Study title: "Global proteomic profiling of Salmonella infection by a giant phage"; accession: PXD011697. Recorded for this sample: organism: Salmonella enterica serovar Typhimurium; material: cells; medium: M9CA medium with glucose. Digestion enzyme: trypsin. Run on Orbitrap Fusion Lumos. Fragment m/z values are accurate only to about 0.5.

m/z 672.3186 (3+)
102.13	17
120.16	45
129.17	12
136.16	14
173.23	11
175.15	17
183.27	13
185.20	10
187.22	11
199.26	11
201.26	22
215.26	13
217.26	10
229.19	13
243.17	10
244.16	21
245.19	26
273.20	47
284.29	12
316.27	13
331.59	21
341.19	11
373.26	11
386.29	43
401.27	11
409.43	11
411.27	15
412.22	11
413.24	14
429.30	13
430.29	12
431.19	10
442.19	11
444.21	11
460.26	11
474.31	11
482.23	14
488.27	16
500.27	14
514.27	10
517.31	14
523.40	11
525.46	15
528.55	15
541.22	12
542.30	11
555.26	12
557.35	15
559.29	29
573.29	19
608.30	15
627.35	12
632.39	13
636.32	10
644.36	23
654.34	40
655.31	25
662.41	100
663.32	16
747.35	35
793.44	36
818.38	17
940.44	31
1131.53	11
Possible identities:
* [Delta:H(2)C(2)]-VFIMDDAEQFMPNYLR (confidence 90%)
Calculated mass: 2013.9329 Da
Share of listed intensity explained: 42%
Bonds covered: 11 of 15
Precursor neutral mass: 2013.934 Da
Order not shown by the fragments: V1-F2, P12-L15
What each peak is: immonium F = 120.16, immonium Y = 136.16, y1+ = 175.15, a2+ = 245.19, b2+ = 273.20, b3+ = 386.29, b8++ = 474.31, b4+ = 517.31, b5+ = 632.39, y5-H2O+ = 644.36, y5+ = 662.41, y5+ 13C = 663.32, b6+ = 747.35, y6+ = 793.44, b7+ = 818.38, y7+ = 940.44